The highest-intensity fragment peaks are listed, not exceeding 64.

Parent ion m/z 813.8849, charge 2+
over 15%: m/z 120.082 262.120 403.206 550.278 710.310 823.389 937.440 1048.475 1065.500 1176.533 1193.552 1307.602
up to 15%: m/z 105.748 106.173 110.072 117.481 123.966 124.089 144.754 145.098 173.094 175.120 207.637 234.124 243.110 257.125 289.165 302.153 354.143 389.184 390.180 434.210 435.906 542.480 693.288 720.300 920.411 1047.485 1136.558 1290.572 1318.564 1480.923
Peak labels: F immonium = 120.082, a2+ = 145.098, b2+ = 173.094, y1+ = 175.120, int FN-CO = 234.124, int NQ = 243.110, int QQ = 257.125, int FN = 262.120, y2+ = 289.165, b3-H2O+ = 302.153, int FNQ = 390.180, y3+ = 403.206, b4+ = 434.210, y4+ = 550.278, y5-NH3+ = 693.288, y5+ = 710.310, y6+ = 823.389, y7-NH3+ = 920.411, y7+ = 937.440, y8-NH3+ = 1048.475, y8+ = 1065.500, y9-NH3+ = 1176.533, y9+ = 1193.552, y10-NH3+ = 1290.572, y10+ = 1307.602
Interpretation: ATFNQQNIC(cam)FNNR
Confidence in the match: 99%
Formula: C68H103N23O22S | Mass error: +11.3 ppm | Intensity explained: 86% | Observed mass: 1625.755 Da | Order taken from the database: A1-T2

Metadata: enzyme=trypsin. Tandem mass spectra were obtained on Orbitrap Fusion Lumos by means of HCD fragmentation.